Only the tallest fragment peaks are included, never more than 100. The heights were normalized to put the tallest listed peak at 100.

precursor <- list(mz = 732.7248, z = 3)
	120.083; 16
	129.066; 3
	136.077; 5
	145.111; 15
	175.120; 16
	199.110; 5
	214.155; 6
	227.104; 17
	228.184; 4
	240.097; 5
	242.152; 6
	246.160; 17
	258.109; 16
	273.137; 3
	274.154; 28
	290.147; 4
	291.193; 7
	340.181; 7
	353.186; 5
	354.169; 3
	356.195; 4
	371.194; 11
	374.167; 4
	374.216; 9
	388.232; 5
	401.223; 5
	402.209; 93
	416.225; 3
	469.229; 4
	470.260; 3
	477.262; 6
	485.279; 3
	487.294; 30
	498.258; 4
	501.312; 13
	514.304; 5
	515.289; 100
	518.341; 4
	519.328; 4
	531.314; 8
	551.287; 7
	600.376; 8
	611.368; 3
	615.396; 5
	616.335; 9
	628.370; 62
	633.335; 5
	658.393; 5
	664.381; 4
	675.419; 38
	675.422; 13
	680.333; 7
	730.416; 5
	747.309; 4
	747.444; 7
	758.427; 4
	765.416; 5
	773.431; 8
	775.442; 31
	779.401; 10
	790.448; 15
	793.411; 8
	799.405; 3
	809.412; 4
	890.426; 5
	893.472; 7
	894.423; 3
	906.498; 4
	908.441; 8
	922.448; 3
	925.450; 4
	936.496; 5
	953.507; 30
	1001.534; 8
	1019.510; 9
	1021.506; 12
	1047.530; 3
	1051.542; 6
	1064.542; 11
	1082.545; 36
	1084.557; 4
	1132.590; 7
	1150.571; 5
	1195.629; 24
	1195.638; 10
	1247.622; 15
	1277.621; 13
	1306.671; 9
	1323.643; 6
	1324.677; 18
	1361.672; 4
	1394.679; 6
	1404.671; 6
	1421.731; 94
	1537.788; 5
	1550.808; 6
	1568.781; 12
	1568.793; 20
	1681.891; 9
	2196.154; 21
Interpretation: [iTRAQ4plex]-EQIIFPEIEYDK[iTRAQ4plex]IDR (high, 99%)
Monoisotopic mass: 2195.1718 Da | Mass error: -8.7 ppm | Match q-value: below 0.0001 | Protein's organism: Acidithiobacillus ferrooxidans | Measured neutral mass: 2195.153 Da
Peak assignments: y1 = 175.120 | y2 = 290.147 | y4 = 675.422 | y5 = 790.448 | y6 = 953.507 | y6^2 = 477.262 | y7 = 1082.545 | y8 = 1195.638 | y9 = 1324.677 | y10 = 1421.731 | y11 = 1568.793 | y12 = 1681.891 | b1 = 274.154 | b2 = 402.209 | b3 = 515.289 | b4 = 628.370 | b5 = 775.442 | b7 = 1001.534 | y4-NH3 = 658.393 | y5-NH3 = 773.431 | y6-NH3 = 936.496 | y7-H2O = 1064.542 | y9-H2O = 1306.671 | y11-H2O = 1550.808 | b3-NH3 = 498.258 | b5-NH3 = 758.427 | a1 = 246.160 | a2 = 374.216 | a3 = 487.294 | a4 = 600.376 | a5 = 747.444 | parent = 2196.154 | internal-FPE = 374.167 | internal-PEIE = 469.229 | internal-DK[iTRAQ4plex]I = 501.312 | internal-YDK[iTRAQ4plex] = 551.287 | internal-DK[iTRAQ4plex]ID = 616.335 | internal-EYDK[iTRAQ4plex] = 680.333 | imm(F) = 120.083 | imm(Y) = 136.077

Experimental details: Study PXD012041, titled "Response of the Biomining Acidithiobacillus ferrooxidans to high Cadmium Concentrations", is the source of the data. The sample was prepared from Acidithiobacillus ferrooxidans ATCC 53993. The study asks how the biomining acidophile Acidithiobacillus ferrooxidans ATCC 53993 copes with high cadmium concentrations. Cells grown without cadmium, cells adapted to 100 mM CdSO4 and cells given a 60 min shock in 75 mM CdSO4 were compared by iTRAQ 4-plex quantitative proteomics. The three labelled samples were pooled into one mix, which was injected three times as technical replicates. Experimental condition: strain: ATCC 53993; material: cells; itraq mix: control (114), adapted to 100 mM CdSO4 (115), 60 min shock in 75 mM CdSO4 (116). The peptides result from digestion with trypsin. Mass spectrometer: TripleTOF 5600.